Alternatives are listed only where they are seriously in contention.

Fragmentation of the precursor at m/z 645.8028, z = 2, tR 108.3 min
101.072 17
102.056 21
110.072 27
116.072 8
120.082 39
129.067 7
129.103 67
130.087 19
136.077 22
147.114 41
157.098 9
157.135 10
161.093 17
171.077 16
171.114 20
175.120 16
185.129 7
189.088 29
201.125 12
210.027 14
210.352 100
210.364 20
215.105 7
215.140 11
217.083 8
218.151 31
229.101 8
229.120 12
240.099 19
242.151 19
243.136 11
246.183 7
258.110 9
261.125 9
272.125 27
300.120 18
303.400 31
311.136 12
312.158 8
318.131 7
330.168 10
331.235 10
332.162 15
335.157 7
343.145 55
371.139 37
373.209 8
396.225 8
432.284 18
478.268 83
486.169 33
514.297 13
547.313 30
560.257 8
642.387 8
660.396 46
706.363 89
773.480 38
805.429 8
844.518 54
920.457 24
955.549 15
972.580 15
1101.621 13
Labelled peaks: 706.363 (y(6)) | 478.268 (y(4)) | 129.103 (y(1)-18) | 343.145 (a(4)) | 147.114 (y(1)) | 371.139 (b(4)) | 486.169 (b(5)) | 218.151 (y(2)) | 272.125 (GVD internal) | 920.457 (y(8)) | 136.077 (Imm-Y) | 130.087 (y(1)-17) | 332.162 (PYA internal) | 201.125 (y(2)-17) | 312.158 (DVP internal) | 805.429 (y(7)) | 560.257 (PMPYA internal)
Ranked matches:
#1 C(pyrocam)AGVDVPMPYAK (0.70)

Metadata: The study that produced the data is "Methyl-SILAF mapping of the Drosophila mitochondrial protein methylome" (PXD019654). Source organism: Drosophila melanogaster. Peptides were generated by digestion with trypsin. Peptides were fragmented with HCD.